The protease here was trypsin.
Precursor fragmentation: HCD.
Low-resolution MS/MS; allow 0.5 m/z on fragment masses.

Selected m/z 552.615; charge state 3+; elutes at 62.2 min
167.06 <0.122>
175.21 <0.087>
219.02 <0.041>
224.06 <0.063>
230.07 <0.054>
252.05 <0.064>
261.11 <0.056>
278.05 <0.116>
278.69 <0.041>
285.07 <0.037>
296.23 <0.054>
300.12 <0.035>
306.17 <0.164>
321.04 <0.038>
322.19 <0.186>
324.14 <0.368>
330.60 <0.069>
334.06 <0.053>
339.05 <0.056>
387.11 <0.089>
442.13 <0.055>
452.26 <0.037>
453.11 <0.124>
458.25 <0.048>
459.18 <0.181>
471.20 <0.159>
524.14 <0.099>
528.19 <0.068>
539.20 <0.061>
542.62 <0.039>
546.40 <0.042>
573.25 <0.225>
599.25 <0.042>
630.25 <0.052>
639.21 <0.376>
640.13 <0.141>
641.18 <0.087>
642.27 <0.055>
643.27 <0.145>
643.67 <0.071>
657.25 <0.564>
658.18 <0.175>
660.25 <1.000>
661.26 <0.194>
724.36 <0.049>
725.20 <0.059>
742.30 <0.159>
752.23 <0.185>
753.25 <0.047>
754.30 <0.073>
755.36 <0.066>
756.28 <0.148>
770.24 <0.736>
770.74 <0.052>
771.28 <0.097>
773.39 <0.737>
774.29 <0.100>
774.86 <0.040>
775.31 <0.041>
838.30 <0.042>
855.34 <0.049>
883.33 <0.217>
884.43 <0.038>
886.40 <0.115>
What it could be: {"[Carbamidomethyl]-EHFADLLLSNHFR": "more likely than not", "EH[Carbamidomethyl]FADLLLSNHFR": "less likely"}
The peaks do not settle the modification site.
Measured neutral mass: 1654.823 Da
Interpreted peaks under the best match: y1 175.21 | y2 322.19 | y3 459.18 | y3^2+ 230.07 | y4 573.25 | y5 660.25 | y5^2+ 330.60 | y6 773.39 | y6^2+ 387.11 | y7 886.40 | b2 324.14 | b3 471.20 | b5 657.25 | b6 770.24 | b7 883.33 | b10^2+ 599.25 | y5-NH3 643.27 | b2-H2O 306.17 | b3-H2O 453.11 | b4-H2O 524.14 | b5-H2O 639.21 | b5-H2O isotope 640.13 | b5 isotope 658.18 | y5 isotope 661.26 | y6 isotope 774.29 | b7 isotope 884.43